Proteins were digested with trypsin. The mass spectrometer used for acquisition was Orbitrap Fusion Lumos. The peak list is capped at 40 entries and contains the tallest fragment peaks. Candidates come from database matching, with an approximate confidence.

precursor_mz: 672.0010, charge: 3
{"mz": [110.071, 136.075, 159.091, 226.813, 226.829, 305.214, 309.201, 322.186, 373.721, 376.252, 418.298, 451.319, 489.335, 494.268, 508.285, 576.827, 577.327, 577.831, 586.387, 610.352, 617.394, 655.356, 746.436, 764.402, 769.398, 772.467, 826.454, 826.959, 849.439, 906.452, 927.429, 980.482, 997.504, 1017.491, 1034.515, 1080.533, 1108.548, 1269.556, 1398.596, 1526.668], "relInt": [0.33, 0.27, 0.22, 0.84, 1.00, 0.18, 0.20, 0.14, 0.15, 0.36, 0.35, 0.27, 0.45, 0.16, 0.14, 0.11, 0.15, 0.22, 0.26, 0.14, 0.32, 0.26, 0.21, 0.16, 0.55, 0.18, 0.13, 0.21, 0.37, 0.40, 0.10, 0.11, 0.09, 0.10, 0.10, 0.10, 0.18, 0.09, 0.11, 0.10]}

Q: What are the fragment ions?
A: y2 +FR = 322.186; y4 +SV = 508.285; y5 +F = 655.356; y6 +N = 769.398; y7 +H = 906.452; y8 +Q = 1034.515; b1 +(+304.21)-A = 376.252; b2 +L = 489.335; b3 +Q = 617.394; b4 +E = 746.436; b5 +C = 849.439; b6 +M = 980.482; b7 +Q = 1108.548; y8-NH3 = 1017.491; imm(H) = 110.071; tag ion = 305.214

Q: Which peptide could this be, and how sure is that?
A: (+304.21)-ALQECMQHNFSVFR - 0.99

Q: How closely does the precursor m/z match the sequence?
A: From the calculated m/z, 672.0035, an error of -3.6 ppm follows.